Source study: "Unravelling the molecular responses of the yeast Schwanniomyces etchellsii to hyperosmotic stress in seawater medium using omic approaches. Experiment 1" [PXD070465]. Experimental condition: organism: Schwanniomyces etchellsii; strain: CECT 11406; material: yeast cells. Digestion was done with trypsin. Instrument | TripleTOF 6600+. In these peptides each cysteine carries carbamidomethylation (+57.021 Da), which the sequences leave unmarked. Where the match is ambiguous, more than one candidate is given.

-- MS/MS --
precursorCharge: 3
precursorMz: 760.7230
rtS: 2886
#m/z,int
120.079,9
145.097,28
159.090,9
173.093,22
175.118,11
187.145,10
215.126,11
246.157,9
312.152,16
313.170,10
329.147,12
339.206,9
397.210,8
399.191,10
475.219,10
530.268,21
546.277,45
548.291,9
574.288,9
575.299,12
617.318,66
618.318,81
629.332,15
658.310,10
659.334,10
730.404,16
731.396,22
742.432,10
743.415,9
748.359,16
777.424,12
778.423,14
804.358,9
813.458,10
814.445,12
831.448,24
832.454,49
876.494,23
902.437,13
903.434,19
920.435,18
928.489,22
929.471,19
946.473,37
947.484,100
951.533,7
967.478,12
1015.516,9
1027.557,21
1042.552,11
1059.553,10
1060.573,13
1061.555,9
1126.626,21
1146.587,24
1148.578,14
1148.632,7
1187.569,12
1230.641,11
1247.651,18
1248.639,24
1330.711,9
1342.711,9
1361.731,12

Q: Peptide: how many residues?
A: 21 amino acid residues.

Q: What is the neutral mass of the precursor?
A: 2279.147 Da = 3 × (m/z − 1.00728).

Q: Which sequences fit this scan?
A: {"TASSPVDYVLTSLDTIANWAR": "near certain, 99%"}

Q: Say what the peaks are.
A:
- a(2), 145.10
- imm. W, 159.09
- b(2), 173.09
- y(1), 175.12
- y(2), 246.16
- b(4)-H2O, 329.15
- internal SPVD, 399.19
- internal PVDY, 475.22
- y(4), 546.28
- internal PVDYV, 574.29
- y(5), 617.32
- b(7), 658.31
- y(6), 730.40
- y(7), 831.45
- b(9)-H2O, 902.44
- b(9), 920.44
- y(8), 946.47
- b(10)-H2O, 1015.52
- y(9)-NH3, 1042.55
- y(9), 1059.55
- y(10), 1146.59
- y(11), 1247.65
- y(12)-H2O, 1342.71

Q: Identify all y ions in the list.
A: y1, y2, y4, y5, y6, y7, y8, y9, y10 and y11.